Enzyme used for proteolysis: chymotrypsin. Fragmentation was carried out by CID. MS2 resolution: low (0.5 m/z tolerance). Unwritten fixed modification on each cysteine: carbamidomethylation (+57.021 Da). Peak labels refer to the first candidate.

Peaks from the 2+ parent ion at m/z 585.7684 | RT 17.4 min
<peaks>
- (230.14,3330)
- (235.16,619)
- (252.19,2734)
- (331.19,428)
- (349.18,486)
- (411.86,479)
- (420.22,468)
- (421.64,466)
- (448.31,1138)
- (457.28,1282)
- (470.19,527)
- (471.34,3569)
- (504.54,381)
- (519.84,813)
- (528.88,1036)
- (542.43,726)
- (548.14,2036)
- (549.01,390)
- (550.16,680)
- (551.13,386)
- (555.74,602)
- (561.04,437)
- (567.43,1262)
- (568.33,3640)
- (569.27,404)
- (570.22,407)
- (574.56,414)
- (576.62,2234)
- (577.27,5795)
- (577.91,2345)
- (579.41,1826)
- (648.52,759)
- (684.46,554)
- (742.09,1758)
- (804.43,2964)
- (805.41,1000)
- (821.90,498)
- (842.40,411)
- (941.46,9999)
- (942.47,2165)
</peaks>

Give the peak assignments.
230.14 y2 +PN; 842.40 y7; 421.64 y7(2+); 579.41 b5; 804.43 b7 +PQ; 941.46 b8 +H; 471.34 b8(2+); 519.84 b9(2+) +P; 349.18 y3-H2O; 576.62 precursor-H2O(2+); 805.41 b7 isotope; 942.47 b8 isotope

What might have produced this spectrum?
GRDYSPQHPN
Chance of being right: 0.99
Alternative assignments: nothing close

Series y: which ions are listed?
y2 and y7.

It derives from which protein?
Olfactomedin-4 (OLFM4, Q6UX06), residues 275 to 284.

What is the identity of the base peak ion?
mz=941.46; ion=b8; description=the first 8 residues (GRDYSPQH), charge 1+

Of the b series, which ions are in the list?
b5, b7, b8 and b9.